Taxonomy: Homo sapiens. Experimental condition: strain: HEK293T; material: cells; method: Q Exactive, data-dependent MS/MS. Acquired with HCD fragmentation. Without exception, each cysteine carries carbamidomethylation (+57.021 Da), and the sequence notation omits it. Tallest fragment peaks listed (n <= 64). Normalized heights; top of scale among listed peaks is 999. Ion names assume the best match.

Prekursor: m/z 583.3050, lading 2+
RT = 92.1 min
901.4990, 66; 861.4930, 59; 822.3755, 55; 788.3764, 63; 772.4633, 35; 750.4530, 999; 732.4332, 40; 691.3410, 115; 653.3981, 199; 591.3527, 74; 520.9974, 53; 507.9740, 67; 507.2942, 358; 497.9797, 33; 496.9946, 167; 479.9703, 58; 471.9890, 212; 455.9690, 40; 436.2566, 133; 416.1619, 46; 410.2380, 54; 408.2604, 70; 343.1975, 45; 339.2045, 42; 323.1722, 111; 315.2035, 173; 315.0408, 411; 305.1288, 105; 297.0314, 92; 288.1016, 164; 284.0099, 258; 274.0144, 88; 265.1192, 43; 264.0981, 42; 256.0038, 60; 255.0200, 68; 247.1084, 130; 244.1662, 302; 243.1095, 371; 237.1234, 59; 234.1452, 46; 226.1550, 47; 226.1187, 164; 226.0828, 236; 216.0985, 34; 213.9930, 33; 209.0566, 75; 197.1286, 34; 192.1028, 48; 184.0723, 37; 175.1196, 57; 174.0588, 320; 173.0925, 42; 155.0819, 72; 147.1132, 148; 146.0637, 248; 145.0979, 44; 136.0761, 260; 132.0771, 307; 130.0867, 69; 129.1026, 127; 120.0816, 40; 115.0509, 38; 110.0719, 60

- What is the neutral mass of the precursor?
  The m/z less the proton mass (1.00728), all multiplied by 2, is 1164.595 Da.

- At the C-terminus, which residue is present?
  That is lysine (K).

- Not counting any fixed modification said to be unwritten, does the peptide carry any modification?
  Yes: acetylation on the N-terminus.

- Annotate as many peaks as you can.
  147.1132 = y1+, 244.1662 = y2+, 315.2035 = y3+, 653.3981 = y6+, 750.4530 = y7+, 174.0588 = b1+, 288.1016 = b2+, 416.1619 = b3+, 129.1026 = y1-H2O+, 130.0867 = y1-NH3+, 226.1550 = y2-H2O+, 861.4930 = y8-NH3+, 146.0637 = a1+, 323.1722 = int. QPP, 339.2045 = int. PQI, 410.2380 = int. PQIA, 436.2566 = int. PPQI, 507.2942 = int. PPQIA

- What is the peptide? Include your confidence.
  [Acetyl]-MNQPPQIAPK - almost certain

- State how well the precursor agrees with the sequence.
  Calculated m/z: 583.3053; error: -0.6 ppm.

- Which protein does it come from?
  Eukaryotic translation initiation factor 4 gamma 1 (EIF4G1, Q04637), residues 165 to 174.